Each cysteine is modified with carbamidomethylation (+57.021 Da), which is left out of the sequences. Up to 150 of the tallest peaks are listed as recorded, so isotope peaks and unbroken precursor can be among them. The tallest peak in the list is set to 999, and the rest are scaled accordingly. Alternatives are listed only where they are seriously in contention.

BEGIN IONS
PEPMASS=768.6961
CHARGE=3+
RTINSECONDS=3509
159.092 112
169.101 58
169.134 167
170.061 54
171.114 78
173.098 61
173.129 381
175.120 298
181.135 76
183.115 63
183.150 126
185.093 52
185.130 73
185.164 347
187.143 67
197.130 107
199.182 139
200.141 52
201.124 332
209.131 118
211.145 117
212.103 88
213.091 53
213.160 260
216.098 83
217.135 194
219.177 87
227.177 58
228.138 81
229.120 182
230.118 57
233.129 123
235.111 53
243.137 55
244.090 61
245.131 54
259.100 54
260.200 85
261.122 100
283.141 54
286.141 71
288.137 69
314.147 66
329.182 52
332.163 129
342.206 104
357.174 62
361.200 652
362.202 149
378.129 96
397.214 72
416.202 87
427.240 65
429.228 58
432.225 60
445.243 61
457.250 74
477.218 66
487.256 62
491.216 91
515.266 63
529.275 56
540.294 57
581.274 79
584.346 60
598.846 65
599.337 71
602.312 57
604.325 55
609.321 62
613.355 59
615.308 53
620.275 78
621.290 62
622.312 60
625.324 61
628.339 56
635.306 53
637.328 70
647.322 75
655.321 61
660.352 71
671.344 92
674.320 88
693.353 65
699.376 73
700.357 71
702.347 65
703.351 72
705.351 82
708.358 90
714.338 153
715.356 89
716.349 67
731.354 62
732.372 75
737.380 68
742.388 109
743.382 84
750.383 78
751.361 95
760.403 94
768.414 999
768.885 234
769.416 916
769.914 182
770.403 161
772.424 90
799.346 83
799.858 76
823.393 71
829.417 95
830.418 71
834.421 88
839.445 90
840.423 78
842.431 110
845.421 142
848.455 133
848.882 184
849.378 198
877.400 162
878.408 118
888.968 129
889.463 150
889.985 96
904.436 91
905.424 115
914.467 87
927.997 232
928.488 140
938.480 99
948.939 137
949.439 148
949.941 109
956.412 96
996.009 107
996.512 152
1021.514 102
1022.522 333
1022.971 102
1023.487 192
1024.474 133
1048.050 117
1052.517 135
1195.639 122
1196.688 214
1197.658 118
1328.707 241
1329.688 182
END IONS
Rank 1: YPFSIVSYADHFYHTDWR - 99%
Molecular formula: C111H142N26O29 | Calculated mass: 2303.0436 Da | Explained intensity: 17% | Species: Homo sapiens | Observed mass: 2303.066 Da | Residues the ladder does not order: Y1-P2, S7-D10, H14-D16
Assigned peaks: 159.092 is immonium W | 175.120 is y1+ | 233.129 is a2+ | 261.122 is b2+ | 361.200 is y2+ | 362.202 is y2+ M+1 | 477.218 is b4-H2O+ | 581.274 is y8++ | 714.338 is y5+ | 799.346 is y12++ | 848.882 is y13++ | 849.378 is y13++ M+1 | 877.400 is y6+ | 878.408 is y6+ M+1 | 905.424 is y14++ | 948.939 is y15++ | 949.439 is y15++ M+1 | 949.941 is y15++ M+2 | 1024.474 is y7+

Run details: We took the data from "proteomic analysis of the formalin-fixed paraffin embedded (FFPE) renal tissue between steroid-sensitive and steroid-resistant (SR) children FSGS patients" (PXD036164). Material from Homo sapiens was analysed. The sample: material: kidney biopsy, formalin-fixed paraffin-embedded; clinical group: focal segmental glomerulosclerosis (children). Enzyme used for proteolysis: trypsin. Note that the data were acquired on Q Exactive HF with HCD fragmentation.